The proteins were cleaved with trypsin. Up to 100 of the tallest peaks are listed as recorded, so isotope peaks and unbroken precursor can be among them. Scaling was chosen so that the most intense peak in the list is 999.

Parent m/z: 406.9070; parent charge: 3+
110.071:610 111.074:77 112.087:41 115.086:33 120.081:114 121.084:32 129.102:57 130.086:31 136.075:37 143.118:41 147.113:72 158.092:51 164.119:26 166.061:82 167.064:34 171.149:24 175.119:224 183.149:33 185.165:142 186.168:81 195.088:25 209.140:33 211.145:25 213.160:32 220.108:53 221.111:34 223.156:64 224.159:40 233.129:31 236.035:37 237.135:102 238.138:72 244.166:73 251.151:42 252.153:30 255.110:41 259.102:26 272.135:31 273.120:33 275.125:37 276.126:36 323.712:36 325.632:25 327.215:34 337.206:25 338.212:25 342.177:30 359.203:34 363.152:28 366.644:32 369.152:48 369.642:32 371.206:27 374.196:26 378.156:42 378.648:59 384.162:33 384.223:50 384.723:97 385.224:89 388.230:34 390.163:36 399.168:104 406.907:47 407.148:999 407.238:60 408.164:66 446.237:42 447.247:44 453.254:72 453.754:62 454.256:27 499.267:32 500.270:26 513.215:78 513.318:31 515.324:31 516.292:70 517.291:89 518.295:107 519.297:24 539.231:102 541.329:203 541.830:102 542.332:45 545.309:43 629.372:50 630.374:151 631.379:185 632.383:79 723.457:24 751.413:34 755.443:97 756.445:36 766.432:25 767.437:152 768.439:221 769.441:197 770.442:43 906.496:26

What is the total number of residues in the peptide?
Its length is 11 residues.

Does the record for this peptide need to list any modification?
No, none.

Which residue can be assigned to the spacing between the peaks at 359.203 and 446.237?
The gap is 87.034, which matches serine (S), residue mass 87.032.

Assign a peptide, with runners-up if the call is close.
HGIRPIVSPSR - high

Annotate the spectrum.
110.071 [imm. H], 111.074 [imm. H 13C], 112.087 [imm. R-NH3], 158.092 [y1-NH3], 175.119 [y1], 195.088 [b2], 327.215 [GIR internal], 342.177 [y3-NH3], 359.203 [y3], 406.907 [parent+++], 407.238 [parent+++ 13C], 446.237 [y4], 447.247 [b4-NH3], 541.329 [y10++], 541.830 [y10++ 13C], 542.332 [y10++ 13C2], 545.309 [y5], 755.443 [y7], 756.445 [y7 13C]
Probable co-eluting peptide: LVVHHIQVNR [z=3] - 213.160 [b2], 388.230 [y3], 516.292 [y4], 629.372 [y5], 766.432 [y6]